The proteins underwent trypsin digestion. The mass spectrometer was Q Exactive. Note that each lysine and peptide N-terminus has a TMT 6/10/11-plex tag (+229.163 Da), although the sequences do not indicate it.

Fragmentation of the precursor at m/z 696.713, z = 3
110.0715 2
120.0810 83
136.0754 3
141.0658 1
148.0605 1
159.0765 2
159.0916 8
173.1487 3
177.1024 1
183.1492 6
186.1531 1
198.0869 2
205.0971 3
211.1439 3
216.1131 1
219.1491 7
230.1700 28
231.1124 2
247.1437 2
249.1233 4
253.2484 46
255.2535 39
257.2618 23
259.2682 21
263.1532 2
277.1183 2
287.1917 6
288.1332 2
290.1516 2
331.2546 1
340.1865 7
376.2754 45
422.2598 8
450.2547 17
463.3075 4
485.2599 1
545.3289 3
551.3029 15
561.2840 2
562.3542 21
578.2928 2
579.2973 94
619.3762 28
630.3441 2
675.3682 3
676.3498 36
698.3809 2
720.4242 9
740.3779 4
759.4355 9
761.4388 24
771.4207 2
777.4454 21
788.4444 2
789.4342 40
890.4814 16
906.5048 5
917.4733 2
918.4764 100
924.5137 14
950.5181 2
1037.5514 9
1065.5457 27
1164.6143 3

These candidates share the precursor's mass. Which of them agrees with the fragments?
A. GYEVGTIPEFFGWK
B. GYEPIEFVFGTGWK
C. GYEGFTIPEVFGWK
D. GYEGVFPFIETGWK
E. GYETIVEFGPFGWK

Candidate B, GYEPIEFVFGTGWK. b and y ions with a match: 6 for A, 14 for B, 6 for C, 7 for D and 6 for E.

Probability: 99%
Labelled peaks: [(376.2754, "y(1)"), (562.3542, "y(2)"), (619.3762, "y(3)"), (720.4242, "y(4)"), (777.4454, "y(5)"), (924.5137, "y(6)"), (287.1917, "b(1)"), (450.2547, "b(2)"), (579.2973, "b(3)"), (676.3498, "b(4)"), (789.4342, "b(5)"), (918.4764, "b(6)"), (1065.5457, "b(7)"), (1164.6143, "b(8)"), (545.3289, "y(2)-NH3"), (759.4355, "y(5)-H2O"), (906.5048, "y(6)-H2O"), (698.3809, "y(10)-NH3++"), (561.2840, "b(3)-H2O"), (771.4207, "b(5)-H2O"), (422.2598, "a(2)"), (551.3029, "a(3)"), (761.4388, "a(5)"), (890.4814, "a(6)"), (1037.5514, "a(7)"), (141.0658, "internal GT-H2O"), (159.0765, "internal GT"), (177.1024, "internal FG-CO"), (183.1492, "internal PI-CO"), (205.0971, "internal FG"), (211.1439, "internal PI"), (219.1491, "internal FV-CO"), (247.1437, "internal FV"), (249.1233, "internal EF-CO"), (277.1183, "internal EF"), (340.1865, "internal EPI"), (120.0810, "imm. F"), (136.0754, "imm. Y"), (159.0916, "imm. W"), (230.1700, "intact tag")]